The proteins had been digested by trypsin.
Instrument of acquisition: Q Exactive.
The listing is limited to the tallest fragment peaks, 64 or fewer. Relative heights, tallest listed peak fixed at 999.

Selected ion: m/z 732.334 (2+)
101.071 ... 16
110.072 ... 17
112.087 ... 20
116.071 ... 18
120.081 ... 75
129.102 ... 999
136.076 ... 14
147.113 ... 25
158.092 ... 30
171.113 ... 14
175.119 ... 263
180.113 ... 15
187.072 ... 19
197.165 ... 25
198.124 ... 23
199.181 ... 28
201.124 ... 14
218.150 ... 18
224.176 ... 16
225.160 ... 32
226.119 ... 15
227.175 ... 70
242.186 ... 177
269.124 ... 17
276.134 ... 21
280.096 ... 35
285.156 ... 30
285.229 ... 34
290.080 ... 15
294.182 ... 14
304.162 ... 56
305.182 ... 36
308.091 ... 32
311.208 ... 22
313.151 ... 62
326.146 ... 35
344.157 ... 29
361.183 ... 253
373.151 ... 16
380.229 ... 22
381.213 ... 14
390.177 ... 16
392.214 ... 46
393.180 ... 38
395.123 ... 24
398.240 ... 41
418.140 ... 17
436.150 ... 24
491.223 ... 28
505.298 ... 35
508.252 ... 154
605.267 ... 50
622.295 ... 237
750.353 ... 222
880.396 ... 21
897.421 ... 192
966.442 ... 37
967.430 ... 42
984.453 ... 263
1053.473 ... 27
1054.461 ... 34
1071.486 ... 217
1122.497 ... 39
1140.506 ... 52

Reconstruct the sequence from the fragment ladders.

The precursor is at m/z 732.334, its charge is 2+, and its neutral mass is 1462.653 Da.

y series (read from the C-terminus; start 19.018, water plus a proton):
y1 175.119: +156.101 = R
y2 304.162: +129.043 = E
y3 361.183: +57.021 = G
y4 508.252: +147.069 = F
y5 622.295: +114.043 = N
y6 750.353: +128.058 = Q
y7 897.421: +147.068 = F
y8 984.453: +87.032 = S
y9 1071.486: +87.033 = S
The gap from the last y ion to the whole peptide (MH+) is 392.17, which corresponds to an unassigned stretch

b series from the N-terminal end, starting value H+ (1.007):
b2 242.186: +241.179 = a gap that may be K + L/I (this step gives no order)
b3 393.180: +150.994 = C(+47.98)

Partial sequence: [241.179 Da]C(triox)SSFQNFGER.

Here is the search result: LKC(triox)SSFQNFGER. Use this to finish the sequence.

241.179 Da is LK, whose residues add up to 241.179.
Whole peptide: calculated 1462.651 Da, measured 1462.653.

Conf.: very likely
Marked peaks:
| m/z | ion |
|---|---|
| 175.119 | y1 |
| 984.453 | y8 |
| 361.183 | y3 |
| 622.295 | y5 |
| 750.353 | y6 |
| 1071.486 | y9 |
| 897.421 | y7 |
| 242.186 | b2 |
| 508.252 | y4 |
| 120.081 | Imm-F |
| 304.162 | y2 |
| 605.267 | y5-NH3 |
| 967.430 | y8-NH3 |
| 393.180 | b3 |
| 966.442 | y8-H2O |
| 280.096 | int(KC(triox)) |
| 1054.461 | y9-NH3 |
| 225.160 | b2-NH3 |
| 158.092 | y1-NH3 |
| 344.157 | y3-NH3 |
| 491.223 | y4-NH3 |
| 1053.473 | y9-H2O |
| 276.134 | int(FQ) |
| 880.396 | y7-NH3 |
| 112.087 | Imm-R-NH3 |
| 187.072 | int(GE) |
| 101.071 | Imm-Q |
| 390.177 | int(FQN) |
| 224.176 | b2-H2O |